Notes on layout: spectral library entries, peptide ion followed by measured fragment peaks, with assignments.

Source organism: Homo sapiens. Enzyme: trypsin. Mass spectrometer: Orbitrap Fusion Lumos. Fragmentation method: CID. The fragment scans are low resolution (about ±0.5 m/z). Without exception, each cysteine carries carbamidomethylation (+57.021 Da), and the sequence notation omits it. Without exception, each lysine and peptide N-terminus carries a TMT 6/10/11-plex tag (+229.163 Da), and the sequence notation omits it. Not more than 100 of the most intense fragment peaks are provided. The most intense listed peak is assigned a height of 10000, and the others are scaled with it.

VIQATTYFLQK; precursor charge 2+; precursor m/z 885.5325
301.25|2189 "a1"
329.20|4104 "b1"
376.25|4749 "y1"
442.33|3838 "b2"
504.33|3376 "y2"
542.45|1030 "a3"
570.35|7012 "b3"
576.54|1724
617.34|5322 "y3"
629.79|1877
641.43|5923 "b4"
658.74|1096
668.58|1110
686.22|2079
714.44|1105 "a5"
720.96|2747
723.47|1514
724.49|1870 "b5-H2O"
729.81|1488
738.69|1010
742.39|5259 "b5"
747.21|2223
756.39|1172
764.49|4675 "y4"
765.91|1018
770.58|4434
772.02|1611
783.17|978
794.26|1278
800.82|1528
803.16|1050
806.40|2074
807.52|1362
809.17|1646
815.52|1016 "a6"
818.60|1014
825.49|2201 "b6-H2O"
828.70|1203
829.53|1122
831.98|1403
840.26|1522
841.74|1647
843.46|3662 "b6"
844.68|1345
847.43|962
853.61|6064
854.46|2915
858.72|1847
863.57|6240
867.42|3994
868.35|1221
870.52|1632
873.63|1841
874.48|1908
876.63|4622 "precursor-H2O++"
902.70|970
903.45|1159
926.72|1135
927.56|7925 "y5"
930.99|997
947.02|1000
949.74|1477
982.94|4788
988.63|4712
1006.50|3467 "b7"
1018.13|2201
1023.17|1355
1027.94|1648
1028.57|5142 "y6"
1039.19|1467
1049.70|4304
1055.76|2319
1084.73|1236
1090.68|1077
1096.42|1089
1097.50|3689
1098.44|1472
1110.26|1180
1120.24|1835
1129.59|6411 "y7"
1131.07|1958
1140.03|2798
1153.67|4451 "b8"
1200.65|10000 "y8"
1213.30|1289
1248.81|1802
1250.17|1567
1266.68|3848 "b9"
1283.52|2407
1310.82|1111
1311.67|1674 "y9-NH3"
1328.68|8389 "y9"
1394.86|2983 "b10"
1441.71|9648 "y10"
1540.85|2781
1611.93|3462
1612.86|5464
1613.89|1322
1614.86|2686
1615.90|2651
Probability: 99%